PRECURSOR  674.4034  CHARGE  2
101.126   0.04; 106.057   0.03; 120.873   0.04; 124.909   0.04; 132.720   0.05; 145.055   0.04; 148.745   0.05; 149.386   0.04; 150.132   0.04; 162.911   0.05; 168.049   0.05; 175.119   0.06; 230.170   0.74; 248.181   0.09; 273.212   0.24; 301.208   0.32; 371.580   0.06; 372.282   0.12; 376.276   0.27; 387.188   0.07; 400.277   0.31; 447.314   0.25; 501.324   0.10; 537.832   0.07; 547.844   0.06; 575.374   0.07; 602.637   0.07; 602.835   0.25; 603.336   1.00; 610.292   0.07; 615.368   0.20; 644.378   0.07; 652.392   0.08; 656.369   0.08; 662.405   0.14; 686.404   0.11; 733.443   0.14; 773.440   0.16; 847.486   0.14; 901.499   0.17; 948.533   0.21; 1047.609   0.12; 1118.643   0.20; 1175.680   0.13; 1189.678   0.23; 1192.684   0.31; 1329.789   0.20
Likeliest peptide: (tmt)-AVTNASQAK(tmt) (almost certain)
Chemical formula: C52[13C]8H104N14[15N]2O18
Calculated mass: 1346.7924 Da
Mass error: -0.1 ppm
Share of listed intensity explained: 52%
Backbone bonds with an ion: 8 of 8
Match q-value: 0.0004
Order taken from the database: none
Interpreted peaks: 230.170 tag ion; 273.212 a(1); 301.208 b(1); 372.282 a(2); 376.276 y(1); 400.277 b(2); 447.314 y(2); 501.324 b(3); 575.374 y(3); 615.368 b(4); 662.405 y(4); 686.404 b(5); 733.443 y(5); 773.440 b(6); 847.486 y(6); 901.499 b(7); 948.533 y(7); 1047.609 y(8)

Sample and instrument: The sample was taken from Canis lupus familiaris. Recorded for this sample: strain: MDCK-II. Digest: trypsin. Acquisition instrument: Orbitrap Fusion Lumos.